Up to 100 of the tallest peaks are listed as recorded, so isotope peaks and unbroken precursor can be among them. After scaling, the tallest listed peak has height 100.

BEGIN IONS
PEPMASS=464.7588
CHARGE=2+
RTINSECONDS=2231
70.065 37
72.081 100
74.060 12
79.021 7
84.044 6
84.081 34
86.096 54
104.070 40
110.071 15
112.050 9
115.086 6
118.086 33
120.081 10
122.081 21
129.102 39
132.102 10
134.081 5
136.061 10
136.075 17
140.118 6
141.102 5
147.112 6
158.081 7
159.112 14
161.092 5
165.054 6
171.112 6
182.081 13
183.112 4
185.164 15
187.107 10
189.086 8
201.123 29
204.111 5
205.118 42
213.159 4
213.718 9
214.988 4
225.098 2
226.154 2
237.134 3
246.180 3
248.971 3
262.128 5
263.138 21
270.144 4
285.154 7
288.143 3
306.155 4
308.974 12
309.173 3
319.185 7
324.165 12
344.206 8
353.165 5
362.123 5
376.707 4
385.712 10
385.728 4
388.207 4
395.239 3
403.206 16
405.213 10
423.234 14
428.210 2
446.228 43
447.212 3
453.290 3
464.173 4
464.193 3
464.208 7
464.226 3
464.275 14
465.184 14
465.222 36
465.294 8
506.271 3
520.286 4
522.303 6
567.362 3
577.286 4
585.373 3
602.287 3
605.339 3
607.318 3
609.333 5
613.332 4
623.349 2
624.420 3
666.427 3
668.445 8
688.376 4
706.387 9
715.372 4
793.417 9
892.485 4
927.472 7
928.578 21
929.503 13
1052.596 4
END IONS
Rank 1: VSHVVTTSV
P(correct): 99%
Mods: none | Calculated mass: 927.5025 Da | Precursor error: +0.5 ppm | Matched intensity: 26% | Cleavages seen: 7 of 8 | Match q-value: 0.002 | Protein: Actin-like protein 6A (ACTL6A, O96019) | Residues: 325-333 | Organism: Homo sapiens | Neutral mass: 927.503 Da
Peak labels:
mz,ion
72.081,imm. V
74.060,imm. T
110.071,imm. H
118.086,y1
159.112,a2
187.107,b2
205.118,y2
306.155,b3-H2O
324.165,b3
395.239,a4
423.234,b4
522.303,b5
623.349,b6
706.387,b7-H2O
793.417,b8-H2O

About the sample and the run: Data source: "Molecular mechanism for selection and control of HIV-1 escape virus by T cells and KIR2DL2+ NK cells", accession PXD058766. Organisms in this study: Homo sapiens and Human immunodeficiency virus 1. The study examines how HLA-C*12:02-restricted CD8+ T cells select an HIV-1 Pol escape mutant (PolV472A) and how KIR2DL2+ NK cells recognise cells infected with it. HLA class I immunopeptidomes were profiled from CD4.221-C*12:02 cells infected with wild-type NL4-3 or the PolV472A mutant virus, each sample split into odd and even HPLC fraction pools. Sample details: strain: CD4.221-C*12:02; material: B lymphoblastoid cells; treatment: HIV-1 NL4-3 infection; genotype: virus wild type; time: 3 days post infection; extract: HLA class I peptides (W6/32 immunoprecipitation); fraction: even fraction pool. Sample preparation did not include digestion with a protease. The data come from Q Exactive HF.